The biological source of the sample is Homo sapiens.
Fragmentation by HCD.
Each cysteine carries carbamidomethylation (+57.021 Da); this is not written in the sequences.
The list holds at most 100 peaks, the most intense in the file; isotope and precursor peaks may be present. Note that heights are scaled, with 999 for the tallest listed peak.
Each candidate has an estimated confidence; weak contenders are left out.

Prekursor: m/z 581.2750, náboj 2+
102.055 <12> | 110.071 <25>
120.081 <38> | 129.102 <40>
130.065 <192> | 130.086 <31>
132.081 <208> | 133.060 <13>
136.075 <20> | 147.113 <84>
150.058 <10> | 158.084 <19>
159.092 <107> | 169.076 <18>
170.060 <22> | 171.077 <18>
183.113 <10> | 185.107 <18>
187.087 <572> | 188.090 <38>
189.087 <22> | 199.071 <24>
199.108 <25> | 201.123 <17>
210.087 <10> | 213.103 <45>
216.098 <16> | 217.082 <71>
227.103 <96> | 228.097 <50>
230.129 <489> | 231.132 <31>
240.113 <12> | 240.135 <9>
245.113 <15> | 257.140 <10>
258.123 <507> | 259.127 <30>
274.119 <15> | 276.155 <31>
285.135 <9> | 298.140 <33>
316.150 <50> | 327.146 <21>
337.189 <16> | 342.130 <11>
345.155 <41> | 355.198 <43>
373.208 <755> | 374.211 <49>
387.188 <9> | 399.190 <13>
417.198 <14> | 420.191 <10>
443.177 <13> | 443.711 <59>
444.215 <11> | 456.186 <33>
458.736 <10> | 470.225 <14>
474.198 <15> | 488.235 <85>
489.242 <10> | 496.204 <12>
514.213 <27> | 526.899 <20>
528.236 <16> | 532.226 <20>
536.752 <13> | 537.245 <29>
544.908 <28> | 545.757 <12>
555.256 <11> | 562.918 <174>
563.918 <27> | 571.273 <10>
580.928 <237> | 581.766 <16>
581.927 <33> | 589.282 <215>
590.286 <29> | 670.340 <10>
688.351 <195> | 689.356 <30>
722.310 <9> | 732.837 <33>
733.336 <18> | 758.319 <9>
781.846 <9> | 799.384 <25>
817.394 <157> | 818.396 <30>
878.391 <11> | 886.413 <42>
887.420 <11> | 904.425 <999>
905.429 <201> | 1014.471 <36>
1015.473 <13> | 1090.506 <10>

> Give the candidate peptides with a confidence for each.
AWSEVTDPEK
Posterior probability: 99%

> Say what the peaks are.
y1 (147.113), y2 (276.155), y3 (373.208), y4 (488.235), y5 (589.282), y6 (688.351), y7 (817.394), y8 (904.425), y9 (1090.506), y9++ (545.757), b2 (258.123), b3 (345.155), b4 (474.198), y1-H2O (129.102), y1-NH3 (130.086), y3-H2O (355.198), y4-H2O (470.225), y5-H2O (571.273), y6-H2O (670.340), y7-H2O (799.384), y8-H2O (886.413), y8-H2O++ (443.711), y9-H2O++ (536.752), y9-NH3++ (537.245), b2-H2O (240.113), b3-H2O (327.146), b4-H2O (456.186), b5-H2O (555.256), a2 (230.129), int VT-H2O (183.113), int SE-CO (189.087), int SE-H2O (199.071), int PE-CO (199.108), int VT (201.123), int SE (217.082), int PE (227.103), int WS (274.119), int SEV-H2O (298.140), int SEV (316.150), int DPE (342.130), int SEVT (417.198), int TDPE (443.177), immonium E (102.055), immonium W (159.092), a2 isotope (231.132), b2 isotope (259.127), y3 isotope (374.211), y8-H2O++ isotope (444.215), y4 isotope (489.242), y5 isotope (590.286), y6 isotope (689.356), y7 isotope (818.396), y8-H2O isotope (887.420), y8 isotope (905.429)

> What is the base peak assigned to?
The ion at m/z 904.425 is y8, corresponding to the last 8 residues (SEVTDPEK), charge 1+.

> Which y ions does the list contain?
y1, y2, y3, y4, y5, y6, y7, y8 and y9.

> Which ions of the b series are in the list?
b2, b3 and b4.